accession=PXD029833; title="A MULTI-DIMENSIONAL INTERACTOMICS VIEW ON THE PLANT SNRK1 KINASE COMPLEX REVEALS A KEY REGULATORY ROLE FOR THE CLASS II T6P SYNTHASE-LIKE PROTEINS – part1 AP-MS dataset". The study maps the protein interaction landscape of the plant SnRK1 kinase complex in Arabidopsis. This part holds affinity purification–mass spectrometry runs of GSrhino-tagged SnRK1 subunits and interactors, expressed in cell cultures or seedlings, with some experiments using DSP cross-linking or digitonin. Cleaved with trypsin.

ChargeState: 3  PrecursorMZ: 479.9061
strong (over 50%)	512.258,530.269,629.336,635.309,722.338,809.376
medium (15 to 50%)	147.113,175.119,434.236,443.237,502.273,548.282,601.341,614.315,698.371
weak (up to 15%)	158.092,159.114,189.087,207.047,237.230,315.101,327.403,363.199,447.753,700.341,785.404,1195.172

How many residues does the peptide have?
15 amino acid residues.

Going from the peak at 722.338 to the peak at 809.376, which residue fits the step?
With a residue mass of 87.032, serine (S) matches the gap of 87.038.

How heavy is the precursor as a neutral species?
1436.696 Da, from (m/z − 1.00728) × 3.

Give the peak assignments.
ion	m/z
b6	530.269
y8	809.376
b6-H2O	512.258
y6	635.309
y7	722.338
b7	629.336
b5	443.237
a7	601.341
a6	502.273
y5	548.282
y1	175.119
y4	434.236
y3	363.199
int TS	189.087
y1-NH3	158.092

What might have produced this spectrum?
RGSAASVSSSNATSR 99%

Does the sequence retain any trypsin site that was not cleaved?
Missed cleavages: 1; C-terminal to R1.

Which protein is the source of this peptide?
Elongator complex protein 1 (ELP1, Q9FNA4), residues 1184 to 1198; number of other genes with the same peptide: 4.